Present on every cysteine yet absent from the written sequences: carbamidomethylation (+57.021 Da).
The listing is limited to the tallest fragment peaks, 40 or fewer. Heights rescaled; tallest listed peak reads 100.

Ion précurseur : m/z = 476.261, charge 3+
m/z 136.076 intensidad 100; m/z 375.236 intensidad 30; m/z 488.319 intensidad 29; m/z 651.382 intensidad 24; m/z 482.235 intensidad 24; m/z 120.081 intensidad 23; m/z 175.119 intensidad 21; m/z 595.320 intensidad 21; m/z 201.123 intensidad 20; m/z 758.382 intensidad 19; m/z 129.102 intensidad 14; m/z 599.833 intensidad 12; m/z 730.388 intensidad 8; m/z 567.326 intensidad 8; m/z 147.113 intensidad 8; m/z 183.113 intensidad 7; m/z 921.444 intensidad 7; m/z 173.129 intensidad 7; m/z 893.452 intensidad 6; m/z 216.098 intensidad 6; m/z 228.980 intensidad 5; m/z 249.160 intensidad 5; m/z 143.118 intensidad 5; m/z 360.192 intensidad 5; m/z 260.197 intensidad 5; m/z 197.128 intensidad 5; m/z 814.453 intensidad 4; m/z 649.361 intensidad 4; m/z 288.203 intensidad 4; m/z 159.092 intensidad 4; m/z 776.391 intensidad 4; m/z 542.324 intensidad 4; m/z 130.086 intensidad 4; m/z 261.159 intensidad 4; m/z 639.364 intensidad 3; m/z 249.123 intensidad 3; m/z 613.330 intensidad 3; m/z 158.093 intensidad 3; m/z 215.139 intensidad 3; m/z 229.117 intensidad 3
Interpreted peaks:
ion	m/z
y1 +R	175.119
y2 +L	288.203
y3 +S	375.236
y4 +L	488.319
y5 +Y	651.382
y6 +Y	814.453
y8 2+ +RL	542.324
y9 2+ +D	599.833
y10 2+ +V	649.361
b2 +EV	229.117
b5 +DRL	613.330
b6 +Y	776.391
y1-NH3	158.093
b4-H2O	482.235
b5-H2O	595.320
b6-H2O	758.382
b7-H2O	921.444
a2	201.123
imm Y	136.076
Candidates, best first: {"EVDRLYYLSLR": "secure"}
Mods: none; Bond coverage: 9 of 10; Stretches of unproven order: R4-L5

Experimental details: Enzyme: trypsin. Measured on Orbitrap Exploris 480 (HCD).